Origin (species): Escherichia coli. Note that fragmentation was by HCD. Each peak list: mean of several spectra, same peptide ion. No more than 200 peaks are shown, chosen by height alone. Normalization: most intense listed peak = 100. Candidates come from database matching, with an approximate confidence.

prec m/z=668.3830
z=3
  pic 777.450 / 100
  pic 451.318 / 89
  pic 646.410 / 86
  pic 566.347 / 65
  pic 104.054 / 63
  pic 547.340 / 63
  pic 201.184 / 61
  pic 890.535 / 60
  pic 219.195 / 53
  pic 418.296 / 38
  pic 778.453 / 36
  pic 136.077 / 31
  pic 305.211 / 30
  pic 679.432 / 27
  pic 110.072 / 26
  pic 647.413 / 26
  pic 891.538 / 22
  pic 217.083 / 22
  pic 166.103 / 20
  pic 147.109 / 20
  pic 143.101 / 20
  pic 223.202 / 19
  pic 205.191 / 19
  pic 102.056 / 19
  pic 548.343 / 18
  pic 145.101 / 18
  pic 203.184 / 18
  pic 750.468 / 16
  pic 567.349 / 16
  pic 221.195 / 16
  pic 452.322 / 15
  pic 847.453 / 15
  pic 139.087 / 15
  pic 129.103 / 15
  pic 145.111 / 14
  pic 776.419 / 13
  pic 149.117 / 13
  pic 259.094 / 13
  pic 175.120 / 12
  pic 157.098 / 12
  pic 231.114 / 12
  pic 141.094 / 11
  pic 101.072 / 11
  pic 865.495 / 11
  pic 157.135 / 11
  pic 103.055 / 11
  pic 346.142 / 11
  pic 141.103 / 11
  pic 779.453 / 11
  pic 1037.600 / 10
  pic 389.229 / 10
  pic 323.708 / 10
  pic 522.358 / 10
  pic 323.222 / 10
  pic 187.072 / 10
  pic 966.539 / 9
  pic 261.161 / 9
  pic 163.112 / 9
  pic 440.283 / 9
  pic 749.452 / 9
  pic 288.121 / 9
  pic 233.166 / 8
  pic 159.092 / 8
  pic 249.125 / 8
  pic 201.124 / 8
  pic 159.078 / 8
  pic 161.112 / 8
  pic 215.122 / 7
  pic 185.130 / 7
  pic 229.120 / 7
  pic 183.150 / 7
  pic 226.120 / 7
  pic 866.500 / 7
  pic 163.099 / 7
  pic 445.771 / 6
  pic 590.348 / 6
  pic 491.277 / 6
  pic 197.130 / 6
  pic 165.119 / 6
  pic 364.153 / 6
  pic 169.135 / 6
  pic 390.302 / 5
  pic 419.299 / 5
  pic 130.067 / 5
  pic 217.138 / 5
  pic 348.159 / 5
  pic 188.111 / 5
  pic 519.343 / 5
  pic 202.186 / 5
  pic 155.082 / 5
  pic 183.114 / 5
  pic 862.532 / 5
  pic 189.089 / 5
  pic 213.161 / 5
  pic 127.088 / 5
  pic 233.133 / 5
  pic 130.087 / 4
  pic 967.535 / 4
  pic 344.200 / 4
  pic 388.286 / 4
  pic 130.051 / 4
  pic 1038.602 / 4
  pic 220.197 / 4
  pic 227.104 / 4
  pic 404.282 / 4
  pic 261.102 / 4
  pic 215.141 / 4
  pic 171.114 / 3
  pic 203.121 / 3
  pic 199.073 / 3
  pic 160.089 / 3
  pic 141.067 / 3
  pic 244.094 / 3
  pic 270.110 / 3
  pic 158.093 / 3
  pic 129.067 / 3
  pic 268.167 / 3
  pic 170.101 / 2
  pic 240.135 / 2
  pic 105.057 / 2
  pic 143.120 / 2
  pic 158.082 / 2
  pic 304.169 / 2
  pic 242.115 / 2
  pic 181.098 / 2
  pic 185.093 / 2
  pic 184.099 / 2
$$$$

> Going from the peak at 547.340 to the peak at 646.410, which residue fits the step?
Gap: 99.070 | Match: valine (V) | Residue mass: 99.068

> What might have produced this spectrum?
1. (itraq8)-LEVMLFTDALDK(itraq8) 0.99

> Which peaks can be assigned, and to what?
b4 777.450, y1 451.318, b3 646.410, y2 566.347, imm. M 104.054, b2 547.340, b5 890.535, b1 418.296, b4 isotope 778.453, intact tag 305.211, y3 679.432, b3 isotope 647.413, b5 isotope 891.538, int(TD) 217.083, imm. E 102.056, y2-H2O 548.343, y4 750.468, y2 isotope 567.349, y1 isotope 452.322, int(VM) 231.114, y5 865.495, int(AL-CO) 157.135, int(FTD-H2O) 346.142, b4 2nd isotope 779.453, b6 1037.600, int(DA) 187.072, y6 966.539, int(LF) 261.161, a4 749.452, int(TDA) 288.121, int(LF-CO) 233.166, int(FT) 249.125, int(EV-CO) 201.124, int(DA-CO) 159.078, int(AL) 185.130, int(EV) 229.120, y5 isotope 866.500, int(VMLF) 491.277, int(FTD) 364.153, a1 390.302, b1 isotope 419.299, a2 519.343, a5 862.532, int(TD-CO) 189.089, y6 isotope 967.535, int(VML) 344.200, b6 isotope 1038.602, int(VM-CO) 203.121, int(TD-H2O) 199.073, int(TDA-H2O) 270.110, imm. M isotope 105.057

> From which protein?
DNA polymerase III subunit alpha (dnaE, P10443), residues 1026 to 1037.

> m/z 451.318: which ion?
m/z 451.318 is labelled y1, which refers to the last residue (K), charge 1+.